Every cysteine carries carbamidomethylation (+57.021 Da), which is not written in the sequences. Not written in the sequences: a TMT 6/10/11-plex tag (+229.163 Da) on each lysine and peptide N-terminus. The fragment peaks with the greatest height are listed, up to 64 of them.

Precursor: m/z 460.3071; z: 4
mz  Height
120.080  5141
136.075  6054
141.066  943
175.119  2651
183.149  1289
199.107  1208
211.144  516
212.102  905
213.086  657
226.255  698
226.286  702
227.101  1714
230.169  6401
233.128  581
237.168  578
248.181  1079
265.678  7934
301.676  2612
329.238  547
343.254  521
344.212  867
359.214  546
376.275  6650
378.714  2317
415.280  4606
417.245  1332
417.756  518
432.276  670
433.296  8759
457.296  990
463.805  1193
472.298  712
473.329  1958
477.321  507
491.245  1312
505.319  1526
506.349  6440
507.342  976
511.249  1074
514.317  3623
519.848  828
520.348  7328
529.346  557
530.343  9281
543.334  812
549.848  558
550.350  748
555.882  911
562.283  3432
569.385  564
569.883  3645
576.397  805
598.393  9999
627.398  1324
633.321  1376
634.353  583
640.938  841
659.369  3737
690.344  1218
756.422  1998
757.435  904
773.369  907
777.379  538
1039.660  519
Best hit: LEKPIVGIPGK
Estimated confidence: confident
Lower-ranked matches: none in contention
Modifications: only the fixed ones; Chemical formula: C78[13C]12H155N16[15N]3O20; Theoretical neutral mass: 1837.2009 Da; Intensity explained: 42%; Protein match: Copine-8 (CPNE8, Q86YQ8); Residues: 131-141; Taxon: Homo sapiens; Observed mass: 1837.199 Da; Order taken from the database: none
Fragment assignments: 183.149 is int(PI-CO) | 211.144 is int(PI) | 230.169 is tag ion | 265.678 is y3++ | 343.254 is b1 | 376.275 is y1 | 415.280 is b3++ | 433.296 is y2 | 463.805 is b4++ | 472.298 is b2 | 520.348 is b5++ | 569.883 is b6++ | 598.393 is b7++

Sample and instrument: The sample analysed here came from Homo sapiens. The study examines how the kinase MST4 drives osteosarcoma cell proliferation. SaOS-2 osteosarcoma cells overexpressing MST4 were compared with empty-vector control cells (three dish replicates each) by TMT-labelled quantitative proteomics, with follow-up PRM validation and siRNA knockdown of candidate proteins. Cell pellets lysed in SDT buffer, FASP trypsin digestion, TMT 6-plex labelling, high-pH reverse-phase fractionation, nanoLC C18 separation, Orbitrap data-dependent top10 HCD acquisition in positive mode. Sample details: strain: SaOS-2; material: osteosarcoma cells; tmt mix: MST4 overexpression and empty vector control, three replicates each. The digest was prepared with trypsin. The mass spectrometer used was Orbitrap Fusion, with HCD as the fragmentation method.